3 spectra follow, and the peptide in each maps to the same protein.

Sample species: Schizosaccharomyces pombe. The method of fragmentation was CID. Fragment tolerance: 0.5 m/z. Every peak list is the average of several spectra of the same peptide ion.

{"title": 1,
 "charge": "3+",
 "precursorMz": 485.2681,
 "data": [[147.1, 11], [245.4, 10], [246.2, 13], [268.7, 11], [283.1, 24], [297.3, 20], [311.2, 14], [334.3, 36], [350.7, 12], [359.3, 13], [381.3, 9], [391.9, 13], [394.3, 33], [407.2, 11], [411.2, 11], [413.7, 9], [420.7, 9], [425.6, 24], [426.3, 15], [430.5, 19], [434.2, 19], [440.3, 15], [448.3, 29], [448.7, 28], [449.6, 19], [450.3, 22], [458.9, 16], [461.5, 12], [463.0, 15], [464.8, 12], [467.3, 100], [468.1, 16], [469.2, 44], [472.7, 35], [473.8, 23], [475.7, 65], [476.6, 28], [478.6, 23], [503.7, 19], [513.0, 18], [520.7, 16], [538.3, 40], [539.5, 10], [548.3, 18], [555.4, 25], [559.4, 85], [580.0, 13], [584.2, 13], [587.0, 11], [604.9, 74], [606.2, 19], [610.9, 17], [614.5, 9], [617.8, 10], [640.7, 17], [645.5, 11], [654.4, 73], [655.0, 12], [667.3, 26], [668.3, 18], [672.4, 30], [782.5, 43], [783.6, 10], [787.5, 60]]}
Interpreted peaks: 147.1 y1 +K; 246.2 y2 +V; 359.3 y3 +I; 430.5 y4 +A; 559.4 y5 +E; 672.4 y6 +I; 787.5 y7 +D; 394.3 y7 2+; 458.9 y8 2+ +E; 538.3 b5; 667.3 b6 +E; 334.3 b6 2+; 782.5 b7 +D; 391.9 b7 2+; 448.3 b8 2+ +I; 513.0 b9 2+ +E; 548.3 b10 2+ +A; 604.9 b11 2+ +I; 654.4 b12 2+ +V; 407.2 b4-H2O; 783.6 b7 isotope
Top candidate: HSLSLEDIEAIVK
Match probability: 99%

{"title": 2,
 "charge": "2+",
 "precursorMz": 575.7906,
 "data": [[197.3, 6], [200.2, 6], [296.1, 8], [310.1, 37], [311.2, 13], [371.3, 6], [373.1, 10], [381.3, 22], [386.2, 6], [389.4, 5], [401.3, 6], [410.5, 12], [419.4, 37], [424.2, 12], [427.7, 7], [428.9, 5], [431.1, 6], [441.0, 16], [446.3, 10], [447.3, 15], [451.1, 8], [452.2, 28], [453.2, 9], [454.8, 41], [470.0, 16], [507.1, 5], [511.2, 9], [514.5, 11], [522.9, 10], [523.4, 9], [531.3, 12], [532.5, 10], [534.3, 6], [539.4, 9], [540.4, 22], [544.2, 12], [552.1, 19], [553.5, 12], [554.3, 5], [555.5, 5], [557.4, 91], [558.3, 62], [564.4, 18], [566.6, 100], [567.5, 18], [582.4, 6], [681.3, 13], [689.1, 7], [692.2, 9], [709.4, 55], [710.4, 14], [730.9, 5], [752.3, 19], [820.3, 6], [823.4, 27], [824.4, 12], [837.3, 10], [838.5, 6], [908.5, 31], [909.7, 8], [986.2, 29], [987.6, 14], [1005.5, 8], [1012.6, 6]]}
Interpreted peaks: 310.1 y2 +YK; 381.3 y3 +A; 452.2 y4 +A; 709.4 y6 +QE; 419.4 y7 2+ +Q; 908.5 y8 +A; 454.8 y8 2+; 424.2 b4-H2O; 681.3 b6-H2O; 752.3 b7-H2O; 823.4 b8-H2O; 566.6 precursor-H2O 2+; 453.2 y4 isotope; 710.4 y6 isotope
Top candidate: EIAQQEAAYK
Match probability: 99%

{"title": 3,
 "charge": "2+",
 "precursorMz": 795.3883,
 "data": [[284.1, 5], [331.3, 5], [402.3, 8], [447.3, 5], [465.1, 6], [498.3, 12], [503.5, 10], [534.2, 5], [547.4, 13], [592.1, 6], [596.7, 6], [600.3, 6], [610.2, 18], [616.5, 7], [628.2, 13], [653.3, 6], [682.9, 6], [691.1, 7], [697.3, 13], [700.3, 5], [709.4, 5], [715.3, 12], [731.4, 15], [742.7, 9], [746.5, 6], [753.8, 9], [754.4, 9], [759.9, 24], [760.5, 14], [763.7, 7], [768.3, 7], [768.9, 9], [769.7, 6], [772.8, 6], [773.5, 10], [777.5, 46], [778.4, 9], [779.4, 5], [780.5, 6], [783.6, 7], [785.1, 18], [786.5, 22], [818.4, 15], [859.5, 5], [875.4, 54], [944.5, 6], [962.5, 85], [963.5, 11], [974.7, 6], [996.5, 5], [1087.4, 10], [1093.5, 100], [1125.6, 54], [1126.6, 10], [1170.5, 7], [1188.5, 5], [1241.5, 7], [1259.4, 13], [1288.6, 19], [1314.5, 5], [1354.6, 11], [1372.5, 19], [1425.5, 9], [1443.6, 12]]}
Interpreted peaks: 331.3 y3 +LAK; 402.3 y4 +A; 616.5 y6 +LT; 731.4 y7 +D; 818.4 y8 +S; 875.4 y9 +G; 962.5 y10 +S; 1125.6 y11 +Y; 1288.6 y12 +Y; 709.4 y13 2+ +E; 759.9 y14 2+ +T; 465.1 b4; 628.2 b5 +Y; 715.3 b6 +S; 1087.4 b10; 1188.5 b11 +T; 1259.4 b12 +A; 1372.5 b13 +L; 1443.6 b14 +A; 944.5 y10-H2O; 700.3 y13-H2O 2+; 284.1 b3-H2O; 610.2 b5-H2O; 697.3 b6-H2O; 1170.5 b11-H2O; 1241.5 b12-H2O; 1354.6 b13-H2O; 1425.5 b14-H2O; 600.3 a5; 786.5 precursor-H2O 2+; 963.5 y10 isotope; 1126.6 y11 isotope
Top candidate: ATEYYSGSDLTALAK
Match probability: 99%

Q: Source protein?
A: Uncharacterized AAA domain-containing protein C328.04 (SPAC328.04, Q9P3U2).

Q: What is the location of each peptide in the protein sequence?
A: EIAQQEAAYK (84-93), HSLSLEDIEAIVK (653-665), ATEYYSGSDLTALAK (666-680).

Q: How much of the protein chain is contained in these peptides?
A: Sequence coverage is 5% (38 of 741 residues).